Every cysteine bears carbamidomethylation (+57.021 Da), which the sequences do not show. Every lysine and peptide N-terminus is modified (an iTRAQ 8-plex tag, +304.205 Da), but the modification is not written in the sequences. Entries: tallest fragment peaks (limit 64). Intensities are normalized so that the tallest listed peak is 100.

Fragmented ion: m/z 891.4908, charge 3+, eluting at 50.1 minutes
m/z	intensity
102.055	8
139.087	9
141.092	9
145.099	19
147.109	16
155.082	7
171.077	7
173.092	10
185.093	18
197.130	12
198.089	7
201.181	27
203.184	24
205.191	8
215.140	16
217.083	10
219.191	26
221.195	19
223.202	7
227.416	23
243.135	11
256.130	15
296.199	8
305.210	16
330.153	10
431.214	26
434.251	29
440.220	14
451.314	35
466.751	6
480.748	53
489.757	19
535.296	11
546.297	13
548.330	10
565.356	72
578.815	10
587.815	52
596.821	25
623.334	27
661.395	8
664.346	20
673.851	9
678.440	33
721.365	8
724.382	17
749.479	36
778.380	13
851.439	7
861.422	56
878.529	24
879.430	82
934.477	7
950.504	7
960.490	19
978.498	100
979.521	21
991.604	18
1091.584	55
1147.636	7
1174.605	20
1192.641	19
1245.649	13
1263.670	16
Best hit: ETEGGTVLTATTSELEAINK 90%
Modified residues: only the fixed ones; Calculated monoisotopic mass: 2671.4377 Da; Precursor error: +4.8 ppm; Cleavages seen: 16 of 19; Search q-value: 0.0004; Precursor neutral mass: 2671.451 Da
Matched peaks:
| m/z | ion |
|---|---|
| 102.055 | E immonium |
| 155.082 | internal TA-H2O |
| 173.092 | internal TA |
| 197.130 | internal LT-H2O |
| 215.140 | internal LT |
| 217.083 | internal SE |
| 305.210 | cleaved tag |
| 431.214 | internal TSEL |
| 434.251 | b1 |
| 451.314 | y1 |
| 535.296 | b2 |
| 548.330 | y2-NH3 |
| 565.356 | y2 |
| 664.346 | b3 |
| 678.440 | y3 |
| 721.365 | b4 |
| 749.479 | y4 |
| 778.380 | b5 |
| 851.439 | a6 |
| 861.422 | b6-H2O |
| 878.529 | y5 |
| 879.430 | b6 |
| 950.504 | a7 |
| 960.490 | b7-H2O |
| 978.498 | b7 |
| 991.604 | y6 |
| 1091.584 | b8 |
| 1174.605 | b9-H2O |
| 1192.641 | b9 |
| 1245.649 | b10-H2O |
| 1263.670 | b10 |

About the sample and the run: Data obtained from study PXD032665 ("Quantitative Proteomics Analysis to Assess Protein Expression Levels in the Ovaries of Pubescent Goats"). Sampled organism(s): Capra hircus. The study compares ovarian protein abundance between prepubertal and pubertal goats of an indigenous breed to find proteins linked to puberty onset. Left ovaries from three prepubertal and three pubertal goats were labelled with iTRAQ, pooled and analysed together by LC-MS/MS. Recorded for this sample: strain: Anhui white goat; material: ovary; itraq mix: prepubertal and pubertal ovaries. The protein sample was treated with trypsin for digestion. The data come from Q Exactive HF.